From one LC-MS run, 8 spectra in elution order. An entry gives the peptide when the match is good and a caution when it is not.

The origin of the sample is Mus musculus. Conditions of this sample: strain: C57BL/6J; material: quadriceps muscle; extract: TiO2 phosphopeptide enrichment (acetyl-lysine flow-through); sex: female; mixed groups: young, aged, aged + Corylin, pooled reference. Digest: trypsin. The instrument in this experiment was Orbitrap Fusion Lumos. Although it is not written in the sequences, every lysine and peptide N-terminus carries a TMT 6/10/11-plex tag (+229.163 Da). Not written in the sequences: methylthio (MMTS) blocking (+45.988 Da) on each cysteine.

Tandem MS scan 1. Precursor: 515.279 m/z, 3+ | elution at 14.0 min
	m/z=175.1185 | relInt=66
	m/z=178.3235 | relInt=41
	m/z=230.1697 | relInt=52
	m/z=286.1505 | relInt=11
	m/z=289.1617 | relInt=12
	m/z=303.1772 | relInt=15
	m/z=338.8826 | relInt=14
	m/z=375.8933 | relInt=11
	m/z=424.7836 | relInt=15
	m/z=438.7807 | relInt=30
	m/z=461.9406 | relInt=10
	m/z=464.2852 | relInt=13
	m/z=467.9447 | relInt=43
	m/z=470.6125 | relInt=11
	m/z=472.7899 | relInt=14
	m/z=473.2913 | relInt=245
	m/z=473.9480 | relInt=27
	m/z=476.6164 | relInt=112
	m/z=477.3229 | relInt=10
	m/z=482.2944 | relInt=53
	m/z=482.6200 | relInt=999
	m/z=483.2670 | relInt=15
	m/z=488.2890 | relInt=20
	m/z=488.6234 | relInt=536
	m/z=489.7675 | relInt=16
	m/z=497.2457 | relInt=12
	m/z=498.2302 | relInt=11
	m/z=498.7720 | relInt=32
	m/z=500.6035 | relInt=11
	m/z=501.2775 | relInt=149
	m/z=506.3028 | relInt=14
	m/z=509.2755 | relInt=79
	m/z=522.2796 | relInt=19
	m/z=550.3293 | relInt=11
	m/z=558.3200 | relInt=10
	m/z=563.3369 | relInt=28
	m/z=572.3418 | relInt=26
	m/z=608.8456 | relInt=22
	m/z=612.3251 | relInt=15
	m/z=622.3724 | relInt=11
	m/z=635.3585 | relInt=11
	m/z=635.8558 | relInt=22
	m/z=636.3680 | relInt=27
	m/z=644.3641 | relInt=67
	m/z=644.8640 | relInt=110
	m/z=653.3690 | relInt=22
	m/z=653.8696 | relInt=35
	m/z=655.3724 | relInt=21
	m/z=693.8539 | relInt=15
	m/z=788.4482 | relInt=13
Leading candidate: TSTKS[Phospho]PTQR
Match probability: 95%
Modifications: phosphorylation on S5
Formula: C56[13C]8H113N16[15N]2O23P
Protein match: Pleckstrin homology domain-containing family M member 2 (Plekhm2, Q80TQ5)
Residues the ladder does not order: T1-K4, P6-T7
Fragment annotation:
m/z 175.1185: y1
m/z 230.1697: tag ion
m/z 286.1505: y2-NH3
m/z 303.1772: y2
m/z 438.7807: b4++
m/z 464.2852: y6-H3PO4++
m/z 473.2913: b5-H3PO4++
m/z 482.6200: precursor-H3PO4+++
m/z 483.2670: y4-H2O
m/z 501.2775: y4
m/z 509.2755: precursor-H2O+++
m/z 522.2796: b5++
m/z 558.3200: y8-H3PO4++
m/z 572.3418: b7-H3PO4++
m/z 612.3251: b7-H2O++
m/z 636.3680: b8-H3PO4++

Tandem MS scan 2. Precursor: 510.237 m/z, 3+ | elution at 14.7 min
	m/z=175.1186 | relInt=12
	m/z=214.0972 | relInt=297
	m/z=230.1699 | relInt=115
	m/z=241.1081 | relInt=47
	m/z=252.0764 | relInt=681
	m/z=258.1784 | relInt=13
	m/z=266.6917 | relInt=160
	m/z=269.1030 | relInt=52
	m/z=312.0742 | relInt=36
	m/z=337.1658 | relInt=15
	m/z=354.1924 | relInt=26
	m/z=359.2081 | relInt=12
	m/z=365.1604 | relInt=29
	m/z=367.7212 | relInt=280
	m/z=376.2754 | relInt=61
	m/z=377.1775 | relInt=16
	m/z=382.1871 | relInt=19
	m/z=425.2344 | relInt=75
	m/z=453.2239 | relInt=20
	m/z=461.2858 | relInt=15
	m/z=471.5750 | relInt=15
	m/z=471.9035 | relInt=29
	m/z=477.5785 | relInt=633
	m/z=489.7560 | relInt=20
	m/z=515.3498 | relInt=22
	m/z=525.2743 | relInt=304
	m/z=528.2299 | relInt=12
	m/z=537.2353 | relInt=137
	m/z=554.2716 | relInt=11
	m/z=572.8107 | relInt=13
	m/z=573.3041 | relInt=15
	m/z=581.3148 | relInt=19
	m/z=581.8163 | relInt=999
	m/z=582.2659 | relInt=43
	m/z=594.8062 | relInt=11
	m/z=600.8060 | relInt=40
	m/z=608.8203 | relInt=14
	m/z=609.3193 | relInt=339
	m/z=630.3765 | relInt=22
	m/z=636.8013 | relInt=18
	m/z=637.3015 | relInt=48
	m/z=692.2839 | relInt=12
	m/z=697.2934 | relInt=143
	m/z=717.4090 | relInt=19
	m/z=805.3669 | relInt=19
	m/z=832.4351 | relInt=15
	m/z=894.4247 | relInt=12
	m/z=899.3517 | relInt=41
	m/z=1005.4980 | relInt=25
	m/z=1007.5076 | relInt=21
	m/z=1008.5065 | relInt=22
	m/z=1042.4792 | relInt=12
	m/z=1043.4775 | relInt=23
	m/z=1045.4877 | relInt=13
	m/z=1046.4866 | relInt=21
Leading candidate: none found

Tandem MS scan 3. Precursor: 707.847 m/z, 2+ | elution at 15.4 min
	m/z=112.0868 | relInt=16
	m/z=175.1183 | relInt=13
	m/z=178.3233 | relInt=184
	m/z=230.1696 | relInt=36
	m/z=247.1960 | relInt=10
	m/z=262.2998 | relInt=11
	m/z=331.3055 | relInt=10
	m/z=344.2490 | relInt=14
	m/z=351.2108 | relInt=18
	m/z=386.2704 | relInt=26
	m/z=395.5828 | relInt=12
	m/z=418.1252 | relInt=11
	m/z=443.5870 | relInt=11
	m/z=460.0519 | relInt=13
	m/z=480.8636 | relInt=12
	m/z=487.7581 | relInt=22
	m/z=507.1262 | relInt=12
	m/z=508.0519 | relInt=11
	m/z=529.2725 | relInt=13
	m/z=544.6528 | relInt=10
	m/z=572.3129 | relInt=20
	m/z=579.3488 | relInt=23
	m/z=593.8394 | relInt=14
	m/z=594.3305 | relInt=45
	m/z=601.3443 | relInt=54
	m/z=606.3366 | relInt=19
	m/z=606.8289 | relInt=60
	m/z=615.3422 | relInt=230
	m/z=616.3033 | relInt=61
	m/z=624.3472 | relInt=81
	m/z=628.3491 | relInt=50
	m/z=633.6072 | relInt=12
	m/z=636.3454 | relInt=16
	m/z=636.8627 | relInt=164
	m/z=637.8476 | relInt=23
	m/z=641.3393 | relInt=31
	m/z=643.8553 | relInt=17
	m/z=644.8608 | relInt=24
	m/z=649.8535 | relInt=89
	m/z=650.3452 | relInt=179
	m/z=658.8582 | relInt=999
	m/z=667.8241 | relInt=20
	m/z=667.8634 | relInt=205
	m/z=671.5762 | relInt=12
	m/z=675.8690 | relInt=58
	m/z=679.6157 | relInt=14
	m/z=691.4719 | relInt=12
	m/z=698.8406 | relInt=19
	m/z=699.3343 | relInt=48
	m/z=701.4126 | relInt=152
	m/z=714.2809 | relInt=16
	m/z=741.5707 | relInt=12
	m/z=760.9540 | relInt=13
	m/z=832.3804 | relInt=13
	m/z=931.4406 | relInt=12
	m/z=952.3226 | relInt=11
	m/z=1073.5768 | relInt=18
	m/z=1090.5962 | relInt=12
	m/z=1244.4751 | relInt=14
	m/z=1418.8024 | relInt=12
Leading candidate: unassigned

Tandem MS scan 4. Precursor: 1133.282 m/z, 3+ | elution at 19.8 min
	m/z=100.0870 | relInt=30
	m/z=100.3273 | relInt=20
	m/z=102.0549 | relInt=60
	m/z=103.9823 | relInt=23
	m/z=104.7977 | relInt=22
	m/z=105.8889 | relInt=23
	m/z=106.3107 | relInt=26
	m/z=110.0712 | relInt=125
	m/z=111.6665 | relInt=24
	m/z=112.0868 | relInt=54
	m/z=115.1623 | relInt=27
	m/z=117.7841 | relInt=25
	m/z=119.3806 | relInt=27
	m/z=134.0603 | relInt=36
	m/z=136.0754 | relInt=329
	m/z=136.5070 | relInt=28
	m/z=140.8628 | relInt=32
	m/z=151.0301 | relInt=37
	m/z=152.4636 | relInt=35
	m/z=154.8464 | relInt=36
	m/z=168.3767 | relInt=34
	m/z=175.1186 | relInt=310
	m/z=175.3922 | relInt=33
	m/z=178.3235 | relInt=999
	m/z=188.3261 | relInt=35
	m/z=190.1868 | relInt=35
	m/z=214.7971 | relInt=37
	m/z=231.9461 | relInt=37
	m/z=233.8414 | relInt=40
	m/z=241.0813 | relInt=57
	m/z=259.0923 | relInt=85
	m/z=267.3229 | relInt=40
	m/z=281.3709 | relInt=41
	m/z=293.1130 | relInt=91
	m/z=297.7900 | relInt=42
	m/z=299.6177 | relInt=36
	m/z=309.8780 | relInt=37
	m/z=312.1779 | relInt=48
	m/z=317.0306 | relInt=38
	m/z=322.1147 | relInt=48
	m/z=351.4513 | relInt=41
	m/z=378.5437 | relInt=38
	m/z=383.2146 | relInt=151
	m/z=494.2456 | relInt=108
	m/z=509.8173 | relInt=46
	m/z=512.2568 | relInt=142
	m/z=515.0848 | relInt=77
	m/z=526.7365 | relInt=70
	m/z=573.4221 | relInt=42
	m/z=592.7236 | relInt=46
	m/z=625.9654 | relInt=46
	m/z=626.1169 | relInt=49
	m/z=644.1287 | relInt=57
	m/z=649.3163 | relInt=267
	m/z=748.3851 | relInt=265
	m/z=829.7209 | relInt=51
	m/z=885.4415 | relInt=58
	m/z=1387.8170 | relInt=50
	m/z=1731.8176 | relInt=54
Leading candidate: no peptide assigned

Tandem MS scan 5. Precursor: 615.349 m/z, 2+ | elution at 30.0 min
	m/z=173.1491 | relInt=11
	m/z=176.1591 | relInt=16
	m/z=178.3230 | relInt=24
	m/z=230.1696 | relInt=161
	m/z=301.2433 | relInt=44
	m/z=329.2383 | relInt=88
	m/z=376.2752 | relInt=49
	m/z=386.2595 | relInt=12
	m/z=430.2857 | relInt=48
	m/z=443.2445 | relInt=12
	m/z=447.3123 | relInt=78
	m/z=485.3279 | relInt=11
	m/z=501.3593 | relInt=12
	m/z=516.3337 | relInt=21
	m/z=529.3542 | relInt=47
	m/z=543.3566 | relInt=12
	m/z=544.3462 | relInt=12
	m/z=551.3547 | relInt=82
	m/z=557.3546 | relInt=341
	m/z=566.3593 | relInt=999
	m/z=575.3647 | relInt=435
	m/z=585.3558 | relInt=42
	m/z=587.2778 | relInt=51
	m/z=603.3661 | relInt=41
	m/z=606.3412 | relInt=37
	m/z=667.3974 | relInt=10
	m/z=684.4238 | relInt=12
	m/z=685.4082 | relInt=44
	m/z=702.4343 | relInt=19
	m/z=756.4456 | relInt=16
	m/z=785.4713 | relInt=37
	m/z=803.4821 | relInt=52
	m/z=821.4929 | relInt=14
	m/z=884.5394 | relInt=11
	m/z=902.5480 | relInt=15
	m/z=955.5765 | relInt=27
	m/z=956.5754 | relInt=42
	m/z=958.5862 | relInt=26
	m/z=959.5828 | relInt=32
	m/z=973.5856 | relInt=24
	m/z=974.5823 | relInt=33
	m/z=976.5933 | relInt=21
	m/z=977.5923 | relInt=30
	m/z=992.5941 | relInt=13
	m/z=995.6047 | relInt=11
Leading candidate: VTVSS[Phospho]AK
Match probability: 60%
Alternatives: VTVS[Phospho]SAK (15%); something unlisted (25%)
Fragment annotation for the first candidate:
m/z 230.1696: tag ion
m/z 301.2433: a1
m/z 329.2383: b1
m/z 376.2752: y1
m/z 430.2857: b2
m/z 447.3123: y2
m/z 501.3593: a3
m/z 516.3337: y3-H3PO4
m/z 529.3542: b3
m/z 566.3593: precursor-H3PO4++
m/z 603.3661: y4-H3PO4
m/z 606.3412: precursor-H2O++
m/z 685.4082: b5-H3PO4
m/z 702.4343: y5-H3PO4
m/z 756.4456: b6-H3PO4
m/z 803.4821: y6-H3PO4

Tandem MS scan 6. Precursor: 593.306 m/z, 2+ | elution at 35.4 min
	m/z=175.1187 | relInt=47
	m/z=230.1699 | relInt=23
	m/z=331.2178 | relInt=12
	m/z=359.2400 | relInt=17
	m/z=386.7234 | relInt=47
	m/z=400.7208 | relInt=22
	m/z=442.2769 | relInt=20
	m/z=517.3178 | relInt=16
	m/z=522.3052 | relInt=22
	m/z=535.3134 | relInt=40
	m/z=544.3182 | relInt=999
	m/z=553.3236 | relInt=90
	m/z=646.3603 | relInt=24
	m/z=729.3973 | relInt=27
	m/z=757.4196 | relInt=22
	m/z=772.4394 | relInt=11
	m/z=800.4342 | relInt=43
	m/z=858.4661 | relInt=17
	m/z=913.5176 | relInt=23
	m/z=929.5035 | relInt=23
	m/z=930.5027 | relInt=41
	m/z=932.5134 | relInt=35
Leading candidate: TSVET[Phospho]ALR
Match probability: 95%
Modifications: phosphorylation on T5
Formula: C44[13C]4H86N12[15N]O19P
Protein match: F-actin-capping protein subunit alpha-2 (Capza2, P47754)
Residues the ladder does not order: S2-V3, A6-L7
Fragment annotation:
m/z 175.1187: y1
m/z 230.1699: tag ion
m/z 331.2178: b1
m/z 359.2400: y3
m/z 442.2769: y4-H3PO4
m/z 517.3178: b3
m/z 544.3182: precursor-H3PO4++
m/z 646.3603: b4
m/z 729.3973: b5-H3PO4
m/z 757.4196: y7-H3PO4
m/z 800.4342: b6-H3PO4
m/z 913.5176: b7-H3PO4

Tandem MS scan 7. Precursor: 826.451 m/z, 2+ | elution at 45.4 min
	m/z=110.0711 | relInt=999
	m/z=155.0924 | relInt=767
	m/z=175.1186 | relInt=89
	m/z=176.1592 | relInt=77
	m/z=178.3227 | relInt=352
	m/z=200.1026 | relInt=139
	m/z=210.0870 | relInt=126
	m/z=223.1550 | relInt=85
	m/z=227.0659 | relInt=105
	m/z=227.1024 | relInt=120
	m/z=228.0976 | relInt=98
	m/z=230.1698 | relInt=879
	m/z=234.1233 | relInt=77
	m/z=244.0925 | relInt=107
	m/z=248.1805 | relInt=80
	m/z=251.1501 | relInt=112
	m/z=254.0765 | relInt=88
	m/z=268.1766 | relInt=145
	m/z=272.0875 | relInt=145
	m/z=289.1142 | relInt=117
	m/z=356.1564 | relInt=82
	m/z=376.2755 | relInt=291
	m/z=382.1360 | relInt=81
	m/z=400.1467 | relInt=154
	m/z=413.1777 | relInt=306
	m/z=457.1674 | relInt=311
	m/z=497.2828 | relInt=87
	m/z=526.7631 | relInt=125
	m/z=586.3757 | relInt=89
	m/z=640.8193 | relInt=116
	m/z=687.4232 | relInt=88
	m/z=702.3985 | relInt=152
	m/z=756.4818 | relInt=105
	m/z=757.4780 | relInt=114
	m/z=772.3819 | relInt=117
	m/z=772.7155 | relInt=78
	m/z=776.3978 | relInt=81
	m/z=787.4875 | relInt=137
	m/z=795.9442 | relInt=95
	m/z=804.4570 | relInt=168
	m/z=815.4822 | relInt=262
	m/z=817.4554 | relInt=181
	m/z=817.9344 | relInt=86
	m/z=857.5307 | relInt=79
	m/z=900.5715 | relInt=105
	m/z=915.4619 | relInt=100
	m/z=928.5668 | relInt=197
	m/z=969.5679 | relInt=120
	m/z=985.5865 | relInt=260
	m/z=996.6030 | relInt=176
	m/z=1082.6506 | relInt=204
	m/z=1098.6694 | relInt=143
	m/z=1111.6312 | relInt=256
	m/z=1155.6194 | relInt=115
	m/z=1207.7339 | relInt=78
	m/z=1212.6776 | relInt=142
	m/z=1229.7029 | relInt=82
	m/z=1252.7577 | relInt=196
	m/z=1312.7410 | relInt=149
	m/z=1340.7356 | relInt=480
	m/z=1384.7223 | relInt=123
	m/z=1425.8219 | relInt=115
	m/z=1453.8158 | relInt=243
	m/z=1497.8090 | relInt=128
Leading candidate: unidentified

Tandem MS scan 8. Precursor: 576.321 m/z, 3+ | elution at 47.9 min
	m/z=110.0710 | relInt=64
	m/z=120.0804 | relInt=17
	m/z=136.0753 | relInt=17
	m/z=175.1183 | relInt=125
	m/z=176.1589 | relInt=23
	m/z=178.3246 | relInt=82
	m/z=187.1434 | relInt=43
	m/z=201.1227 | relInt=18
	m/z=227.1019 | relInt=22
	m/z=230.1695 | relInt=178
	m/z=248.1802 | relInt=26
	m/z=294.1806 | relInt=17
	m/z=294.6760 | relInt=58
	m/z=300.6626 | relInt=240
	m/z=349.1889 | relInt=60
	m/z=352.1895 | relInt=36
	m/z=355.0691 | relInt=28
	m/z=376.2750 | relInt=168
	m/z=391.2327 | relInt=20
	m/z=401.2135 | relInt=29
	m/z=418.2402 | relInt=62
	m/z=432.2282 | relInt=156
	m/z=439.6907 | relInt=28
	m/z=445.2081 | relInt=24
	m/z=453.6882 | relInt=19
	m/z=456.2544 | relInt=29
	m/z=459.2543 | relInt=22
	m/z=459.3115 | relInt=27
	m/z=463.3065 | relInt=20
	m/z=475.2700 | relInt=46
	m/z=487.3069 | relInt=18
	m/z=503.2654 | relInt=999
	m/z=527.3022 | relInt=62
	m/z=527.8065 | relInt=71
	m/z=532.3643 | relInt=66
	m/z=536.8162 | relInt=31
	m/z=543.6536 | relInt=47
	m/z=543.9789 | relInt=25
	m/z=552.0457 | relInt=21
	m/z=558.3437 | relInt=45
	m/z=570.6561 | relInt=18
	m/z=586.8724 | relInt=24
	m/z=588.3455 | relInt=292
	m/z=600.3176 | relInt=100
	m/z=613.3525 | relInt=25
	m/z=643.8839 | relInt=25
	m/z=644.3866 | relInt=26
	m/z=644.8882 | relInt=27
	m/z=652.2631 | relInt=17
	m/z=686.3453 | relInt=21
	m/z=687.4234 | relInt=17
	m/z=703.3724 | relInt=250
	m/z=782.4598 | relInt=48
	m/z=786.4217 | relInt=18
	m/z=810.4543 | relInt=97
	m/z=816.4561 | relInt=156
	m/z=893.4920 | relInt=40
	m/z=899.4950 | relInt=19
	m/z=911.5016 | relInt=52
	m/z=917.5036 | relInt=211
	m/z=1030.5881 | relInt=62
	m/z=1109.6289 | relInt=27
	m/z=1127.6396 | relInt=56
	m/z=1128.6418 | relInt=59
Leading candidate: none found